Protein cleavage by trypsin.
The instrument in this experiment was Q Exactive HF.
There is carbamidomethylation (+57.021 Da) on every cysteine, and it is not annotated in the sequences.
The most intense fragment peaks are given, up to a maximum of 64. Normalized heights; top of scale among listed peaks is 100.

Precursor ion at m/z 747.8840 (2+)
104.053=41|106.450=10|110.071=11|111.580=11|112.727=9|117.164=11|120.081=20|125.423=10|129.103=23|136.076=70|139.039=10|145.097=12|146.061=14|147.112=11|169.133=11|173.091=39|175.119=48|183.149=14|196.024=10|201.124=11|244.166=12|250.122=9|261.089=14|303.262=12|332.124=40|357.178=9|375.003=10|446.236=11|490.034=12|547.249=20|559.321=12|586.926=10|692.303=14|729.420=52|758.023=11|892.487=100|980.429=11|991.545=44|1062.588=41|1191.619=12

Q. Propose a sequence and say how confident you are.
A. TAMEAVYGLLGVDR 0.99

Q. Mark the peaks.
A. 175.119 [y1], 446.236 [y4], 559.321 [y5], 729.420 [y7], 892.487 [y8], 991.545 [y9], 1062.588 [y10], 1191.619 [y11], 173.091 [b2], 145.097 [a2], 261.089 [internal-ME], 332.124 [internal-AME], 104.053 [imm. M], 136.076 [imm. Y]

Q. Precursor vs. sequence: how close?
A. Taking 747.8847 as the calculated m/z, the error equals -0.9 ppm.

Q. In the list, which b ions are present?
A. b2.

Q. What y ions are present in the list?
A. y1, y4, y5, y7, y8, y9, y10 and y11.

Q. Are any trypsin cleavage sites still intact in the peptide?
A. Missed sites: 0.